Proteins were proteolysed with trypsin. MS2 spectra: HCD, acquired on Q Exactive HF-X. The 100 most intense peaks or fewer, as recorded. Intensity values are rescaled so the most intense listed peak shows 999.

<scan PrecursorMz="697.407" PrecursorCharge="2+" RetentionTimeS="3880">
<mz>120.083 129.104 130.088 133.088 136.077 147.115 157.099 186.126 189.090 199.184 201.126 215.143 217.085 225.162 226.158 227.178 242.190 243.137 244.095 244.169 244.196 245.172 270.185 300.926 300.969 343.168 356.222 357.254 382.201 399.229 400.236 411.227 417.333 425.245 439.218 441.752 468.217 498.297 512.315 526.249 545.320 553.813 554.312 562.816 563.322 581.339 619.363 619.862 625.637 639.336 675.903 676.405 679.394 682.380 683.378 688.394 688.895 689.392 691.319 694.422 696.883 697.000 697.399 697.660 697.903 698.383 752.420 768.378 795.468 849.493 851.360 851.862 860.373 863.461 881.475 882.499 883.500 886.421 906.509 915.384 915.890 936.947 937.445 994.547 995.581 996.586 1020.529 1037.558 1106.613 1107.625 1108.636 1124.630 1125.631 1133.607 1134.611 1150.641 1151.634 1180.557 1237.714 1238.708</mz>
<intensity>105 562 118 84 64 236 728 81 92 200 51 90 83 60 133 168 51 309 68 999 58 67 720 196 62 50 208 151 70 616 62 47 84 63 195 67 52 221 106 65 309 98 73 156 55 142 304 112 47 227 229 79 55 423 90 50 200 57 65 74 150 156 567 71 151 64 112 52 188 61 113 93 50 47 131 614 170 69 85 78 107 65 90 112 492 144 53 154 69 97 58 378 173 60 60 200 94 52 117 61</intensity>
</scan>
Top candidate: [Carbamyl]-LLELSIHGMLPK
Probability: 75%
Measured neutral mass: 1392.799 Da
Marked peaks:
- y2, 244.169
- b1, 157.099
- b2, 270.185
- b3, 399.229
- y8, 882.499
- a1, 129.104
- y9, 995.581
- y6, 682.380
- y10, 1124.630
- y5, 545.320
- internal-LE, 243.137
- y11^2+, 619.363
- y1, 147.115
- y9^2+, 498.297
- internal-LEL, 356.222
- b10, 1150.641
- parent-NH3^2+, 688.895
- internal-IHGM, 439.218
- y7, 795.468
- y10 iso1, 1125.631
- y8 iso1, 883.500
- y10^2+, 562.816
- b9, 1037.558
- y3, 357.254
- y9 iso1, 996.586
- b5-H2O, 581.339
- y2-H2O, 226.158
- y1-NH3, 130.088
- y11, 1237.714
- y11^2+ iso1, 619.862
- b4, 512.315
- y10-H2O^2+, 553.813
- internal-LE-CO, 215.143
- y6 iso1, 683.378
- b8, 906.509
- b6-H2O, 694.422
- y10-H2O^2+ iso1, 554.312
- y10-H2O, 1106.613
- y8^2+, 441.752
- y2 iso1, 245.172
- b7^2+, 425.245
- b3 iso1, 400.236
- b7, 849.493
- y11 iso1, 1238.708
- parent-NH3^2+ iso1, 689.392
- y10^2+ iso1, 563.322
- a2, 242.190
- internal-LS, 201.126
- parent-H2O^2+, 688.394